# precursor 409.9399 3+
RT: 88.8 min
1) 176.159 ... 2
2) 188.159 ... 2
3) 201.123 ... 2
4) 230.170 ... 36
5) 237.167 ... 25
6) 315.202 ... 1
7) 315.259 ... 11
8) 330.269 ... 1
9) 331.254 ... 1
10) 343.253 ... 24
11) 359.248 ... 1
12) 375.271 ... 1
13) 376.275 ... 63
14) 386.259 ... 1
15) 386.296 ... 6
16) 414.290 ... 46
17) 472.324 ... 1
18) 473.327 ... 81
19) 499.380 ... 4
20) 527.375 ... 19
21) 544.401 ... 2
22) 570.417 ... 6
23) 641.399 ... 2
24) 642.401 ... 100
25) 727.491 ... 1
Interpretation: (+229.16)-LAIDIPK(+229.16)
Probability correct: 0.80
Next best: (+229.16)-LALDLPK(+229.16) (0.20)
I/L variants: identical fragment masses.
Fragment matches (top candidate): cleaved tag (230.170) | y2^2+ (237.167) | a1 (315.259) | b1 (343.253) | y1-NH3 (359.248) | y1 (376.275) | a2 (386.296) | b2 (414.290) | y2 (473.327) | a3 (499.380) | b3 (527.375) | b4 (642.401)

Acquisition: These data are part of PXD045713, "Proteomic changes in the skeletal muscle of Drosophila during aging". Derived from Drosophila melanogaster. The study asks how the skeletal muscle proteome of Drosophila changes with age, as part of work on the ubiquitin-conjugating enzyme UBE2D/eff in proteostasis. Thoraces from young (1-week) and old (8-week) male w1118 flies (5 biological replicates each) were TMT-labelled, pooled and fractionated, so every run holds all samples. Sample details: run type: fraction series; strain: w1118; material: thorax (skeletal muscle), male; mixed conditions: age 1 week and 8 weeks; fraction: 4. enzyme=trypsin. Mass spectrometer Orbitrap Fusion, fragmentation HCD.